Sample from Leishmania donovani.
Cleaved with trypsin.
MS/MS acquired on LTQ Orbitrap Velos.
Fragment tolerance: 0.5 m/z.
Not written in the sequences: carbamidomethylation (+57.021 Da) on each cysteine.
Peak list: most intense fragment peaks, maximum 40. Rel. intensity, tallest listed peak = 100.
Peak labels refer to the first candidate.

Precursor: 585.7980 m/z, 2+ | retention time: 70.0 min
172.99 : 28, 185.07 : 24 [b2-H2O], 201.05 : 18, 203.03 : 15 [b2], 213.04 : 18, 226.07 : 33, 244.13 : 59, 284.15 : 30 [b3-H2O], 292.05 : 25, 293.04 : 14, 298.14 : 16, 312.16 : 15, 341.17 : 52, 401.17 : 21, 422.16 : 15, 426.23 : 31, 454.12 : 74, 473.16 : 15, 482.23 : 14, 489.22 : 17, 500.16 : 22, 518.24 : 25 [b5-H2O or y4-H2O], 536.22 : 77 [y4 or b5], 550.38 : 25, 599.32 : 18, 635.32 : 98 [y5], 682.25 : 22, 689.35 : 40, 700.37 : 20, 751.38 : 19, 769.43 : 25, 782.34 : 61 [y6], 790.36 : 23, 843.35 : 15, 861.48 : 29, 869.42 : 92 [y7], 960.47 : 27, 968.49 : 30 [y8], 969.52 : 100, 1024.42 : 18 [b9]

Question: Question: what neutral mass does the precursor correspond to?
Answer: First m/z − 1.00728, then × 2: 1169.581 Da.

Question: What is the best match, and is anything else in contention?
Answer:
- TTVSFVTQCK, 99%

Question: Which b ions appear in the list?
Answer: b2 and b9.

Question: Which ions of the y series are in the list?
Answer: y5, y6, y7 and y8.